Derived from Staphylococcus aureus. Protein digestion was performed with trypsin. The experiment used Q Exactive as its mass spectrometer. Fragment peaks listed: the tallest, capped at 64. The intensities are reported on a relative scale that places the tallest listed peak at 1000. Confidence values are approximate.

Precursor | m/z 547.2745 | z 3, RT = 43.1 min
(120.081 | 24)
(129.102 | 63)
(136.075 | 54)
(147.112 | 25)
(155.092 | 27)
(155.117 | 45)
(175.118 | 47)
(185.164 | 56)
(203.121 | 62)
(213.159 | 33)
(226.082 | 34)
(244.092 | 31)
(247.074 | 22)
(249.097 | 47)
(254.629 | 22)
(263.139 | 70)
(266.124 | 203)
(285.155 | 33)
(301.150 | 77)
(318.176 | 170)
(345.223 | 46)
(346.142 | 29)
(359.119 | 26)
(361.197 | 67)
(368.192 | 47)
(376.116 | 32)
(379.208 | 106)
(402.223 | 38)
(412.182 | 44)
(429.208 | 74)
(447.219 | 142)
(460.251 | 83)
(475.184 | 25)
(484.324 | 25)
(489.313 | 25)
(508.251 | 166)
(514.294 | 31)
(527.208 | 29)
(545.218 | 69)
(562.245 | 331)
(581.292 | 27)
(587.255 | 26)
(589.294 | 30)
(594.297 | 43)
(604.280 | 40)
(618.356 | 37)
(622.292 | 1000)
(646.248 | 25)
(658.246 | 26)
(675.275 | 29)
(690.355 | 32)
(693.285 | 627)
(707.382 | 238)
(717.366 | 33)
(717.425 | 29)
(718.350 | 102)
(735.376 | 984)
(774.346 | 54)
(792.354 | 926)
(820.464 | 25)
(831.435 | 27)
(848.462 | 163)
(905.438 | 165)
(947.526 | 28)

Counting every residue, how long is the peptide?
14 residues.

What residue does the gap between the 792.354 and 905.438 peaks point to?
The peaks are 113.084 apart, matching leucine or isoleucine (L/I) with residue mass 113.084.

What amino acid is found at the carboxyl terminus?
K (lysine).

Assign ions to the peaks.
147.11: y1, 318.18: y3, 447.22: y4, 562.25: y5, 693.29: y6, 792.35: y7, 905.44: y8, 266.12: b2, 379.21: b3, 508.25: b4, 254.63: b4^2, 622.29: b5, 735.38: b6, 368.19: b6^2, 848.46: b7, 947.53: b8, 129.10: y1-H2O, 301.15: y3-NH3, 429.21: y4-H2O, 545.22: y5-NH3, 675.28: y6-H2O, 774.35: y7-H2O, 249.10: b2-NH3, 361.20: b3-H2O, 604.28: b5-H2O, 717.37: b6-H2O, 718.35: b6-NH3, 831.44: b7-NH3, 594.30: a5, 707.38: a6, 820.46: a7, 185.16: int IV-CO, 213.16: int IV, 226.08: int EN-H2O, 244.09: int EN, 247.07: int MD, 346.14: int VMD, 359.12: int DEN, 376.12: int MDE, 475.18: int VMDE

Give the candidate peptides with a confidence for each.
HQLENIIVMDENGK
Match confidence: 0.99
Next best: none close

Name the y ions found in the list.
y1, y3, y4, y5, y6, y7 and y8.

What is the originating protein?
Valine--tRNA ligase (valS, Q931Q1), residues 288 to 301.